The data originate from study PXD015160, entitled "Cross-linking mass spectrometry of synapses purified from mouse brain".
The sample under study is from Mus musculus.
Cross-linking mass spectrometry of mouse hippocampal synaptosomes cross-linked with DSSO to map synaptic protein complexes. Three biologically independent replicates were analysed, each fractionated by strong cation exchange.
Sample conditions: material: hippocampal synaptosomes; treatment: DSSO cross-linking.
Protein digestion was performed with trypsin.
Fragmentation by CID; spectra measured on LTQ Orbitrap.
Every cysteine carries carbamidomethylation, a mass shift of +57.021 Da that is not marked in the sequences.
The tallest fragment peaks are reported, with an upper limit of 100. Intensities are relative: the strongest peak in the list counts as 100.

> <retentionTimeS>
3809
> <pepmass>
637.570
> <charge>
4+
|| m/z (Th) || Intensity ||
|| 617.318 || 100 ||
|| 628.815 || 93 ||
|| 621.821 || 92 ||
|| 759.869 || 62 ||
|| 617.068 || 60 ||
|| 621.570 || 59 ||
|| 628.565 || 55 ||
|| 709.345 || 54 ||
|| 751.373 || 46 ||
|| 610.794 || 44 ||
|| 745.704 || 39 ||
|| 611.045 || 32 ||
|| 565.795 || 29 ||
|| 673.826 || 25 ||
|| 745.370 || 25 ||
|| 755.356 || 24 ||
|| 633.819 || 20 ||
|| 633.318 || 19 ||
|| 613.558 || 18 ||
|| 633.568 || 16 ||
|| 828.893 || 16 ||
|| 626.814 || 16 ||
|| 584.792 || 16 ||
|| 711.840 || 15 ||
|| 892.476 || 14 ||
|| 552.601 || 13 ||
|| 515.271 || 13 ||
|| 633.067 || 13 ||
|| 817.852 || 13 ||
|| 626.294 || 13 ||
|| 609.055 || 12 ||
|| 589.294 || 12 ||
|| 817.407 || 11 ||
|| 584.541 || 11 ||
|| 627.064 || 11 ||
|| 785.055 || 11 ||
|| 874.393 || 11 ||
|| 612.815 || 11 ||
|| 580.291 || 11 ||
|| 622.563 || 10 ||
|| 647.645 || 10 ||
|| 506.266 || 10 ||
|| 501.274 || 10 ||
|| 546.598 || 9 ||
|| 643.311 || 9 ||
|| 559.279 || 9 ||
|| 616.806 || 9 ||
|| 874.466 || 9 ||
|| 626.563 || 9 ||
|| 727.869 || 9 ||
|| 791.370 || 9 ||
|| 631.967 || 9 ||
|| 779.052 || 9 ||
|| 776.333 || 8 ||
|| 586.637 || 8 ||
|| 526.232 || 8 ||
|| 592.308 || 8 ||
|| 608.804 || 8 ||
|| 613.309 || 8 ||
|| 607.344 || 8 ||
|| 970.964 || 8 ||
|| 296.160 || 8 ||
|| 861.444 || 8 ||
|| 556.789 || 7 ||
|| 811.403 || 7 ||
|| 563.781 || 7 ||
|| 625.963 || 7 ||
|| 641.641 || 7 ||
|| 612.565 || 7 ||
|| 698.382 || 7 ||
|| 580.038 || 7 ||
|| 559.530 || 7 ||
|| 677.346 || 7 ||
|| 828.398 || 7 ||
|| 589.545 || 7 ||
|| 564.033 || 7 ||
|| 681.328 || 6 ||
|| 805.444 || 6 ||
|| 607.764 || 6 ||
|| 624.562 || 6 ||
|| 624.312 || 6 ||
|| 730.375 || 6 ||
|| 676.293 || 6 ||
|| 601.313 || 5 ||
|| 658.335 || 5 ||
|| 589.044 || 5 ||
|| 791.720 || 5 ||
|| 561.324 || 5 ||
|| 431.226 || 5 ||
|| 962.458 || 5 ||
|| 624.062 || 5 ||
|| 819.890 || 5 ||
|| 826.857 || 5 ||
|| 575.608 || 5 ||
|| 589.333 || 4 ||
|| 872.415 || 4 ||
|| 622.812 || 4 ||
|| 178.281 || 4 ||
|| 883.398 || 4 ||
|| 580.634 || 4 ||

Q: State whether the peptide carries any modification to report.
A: Yes. Reportable: oxidation on M22.

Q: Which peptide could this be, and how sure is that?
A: PPTPLTPTSHTANTSPRPVSGM(ox)ER (95%)

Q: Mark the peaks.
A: prec-CH4SO++++ isotope (621.821); y14++ (759.869); prec-CH4SO++++ (621.570); y13++ (709.345); y21+++ (751.373); b11++ (565.795); y12++ (673.826); prec-NH3++++ 2nd isotope (633.819); prec-NH3++++ (633.318); y23++++ isotope (613.558); prec-NH3++++ isotope (633.568); b9 (892.476); y15+++ (552.601); b10++ (515.271); prec-H2O++++ (633.067); y22++++ isotope (589.294); y23+++ (817.407); y22+++ (785.055); y18+++ (647.645); b10-H2O++ (506.266); y11++ (616.806); b9-H2O (874.466); y14-CH4SO++ (727.869); y7 (791.370); b12-H2O++ (592.308); y23++++ (613.309); b6 (607.344); y18++ (970.964); b3 (296.160); b11-H2O++ (556.789); y21++++ (563.781); y13-CH4SO++ (677.346); y15++ (828.398); y22++++ 2nd isotope (589.545); y21++++ isotope (564.033); y19+++ (681.328); b8 (805.444); b12++ (601.313); b13++ (658.335); y22++++ (589.044); b23+++ (791.720); y18-NH3++ (962.458); y15-NH3++ (819.890); b6-H2O (589.333)